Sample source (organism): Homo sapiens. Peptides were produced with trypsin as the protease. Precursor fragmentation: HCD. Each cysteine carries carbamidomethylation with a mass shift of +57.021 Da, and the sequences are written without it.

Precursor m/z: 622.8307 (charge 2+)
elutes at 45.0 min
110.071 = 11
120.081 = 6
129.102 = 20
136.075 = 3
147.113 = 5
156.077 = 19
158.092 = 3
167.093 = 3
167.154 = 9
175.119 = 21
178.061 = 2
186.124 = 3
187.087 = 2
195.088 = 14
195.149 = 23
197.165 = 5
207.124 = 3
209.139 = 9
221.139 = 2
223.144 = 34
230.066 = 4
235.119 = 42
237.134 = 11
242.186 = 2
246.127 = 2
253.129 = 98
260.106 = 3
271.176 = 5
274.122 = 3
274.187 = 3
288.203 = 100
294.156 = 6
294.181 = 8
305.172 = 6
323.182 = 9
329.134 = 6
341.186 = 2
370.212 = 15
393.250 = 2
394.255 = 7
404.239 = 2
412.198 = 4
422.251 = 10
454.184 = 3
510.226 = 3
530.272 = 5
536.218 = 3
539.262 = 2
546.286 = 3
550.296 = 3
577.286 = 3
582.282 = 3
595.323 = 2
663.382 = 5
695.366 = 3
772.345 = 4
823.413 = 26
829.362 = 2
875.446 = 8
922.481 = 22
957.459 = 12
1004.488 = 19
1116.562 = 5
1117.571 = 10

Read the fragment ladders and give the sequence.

The precursor m/z of 622.8307 at charge 2+ translates to a neutral mass of 1243.647 Da.

y series, read from the C-terminus, starting from water plus a proton (19.018):
y1 175.119: +156.101 = R
y2 288.203: +113.084 = L/I
y4 550.296: +262.093 = a gap consistent with D + F, or M + M
y5 663.382: +113.086 = L/I
y6 823.413: +160.031 = C(+57.02)
y7 922.481: +99.068 = V
y9 1116.562: +194.081 = a gap consistent with G + H
Last y ion to MH+: 128.09 = K

The b series is read from the N-terminus and starts from a proton (1.007):
b2 186.124: +185.117 = a gap consistent with G + K
b3 323.182: +137.058 = H
b4 422.251: +99.069 = V
b5 582.282: +160.031 = C(+57.02)
b6 695.366: +113.084 = L/I
b8 957.459: +262.093 = a gap consistent with D + F, or M + M
(MH+ - H2O) less the final b ion: 269.18 = a gap consistent with L/I + R

From b 186.124, y 1116.562 and the neutral mass: 57.02 = G

So far the sequence reads KGHVCL(262.093 Da)LR, with masses in place of the unread parts. Leu and Ile weigh the same, so both are written L.

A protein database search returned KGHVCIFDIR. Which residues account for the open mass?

FD weighs 262.095, for the gap of 262.093.
Total: 1243.650 Da calculated, 1243.647 Da from the precursor.

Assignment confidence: almost certain, 99%
Fragment assignments: y1 at 175.119; y2 at 288.203; y4 at 550.296; y5 at 663.382; y6 at 823.413; y7 at 922.481; y8++ at 530.272; y9 at 1116.562; b2 at 186.124; b3 at 323.182; b4 at 422.251; b5 at 582.282; b6 at 695.366; b8 at 957.459; y1-NH3 at 158.092; y2-NH3 at 271.176; b3-H2O at 305.172; b4-H2O at 404.239; a4 at 394.255; int. GHV at 294.156; int. GHVC at 454.184; int. CIFD at 536.218; imm. H at 110.071; imm. F at 120.081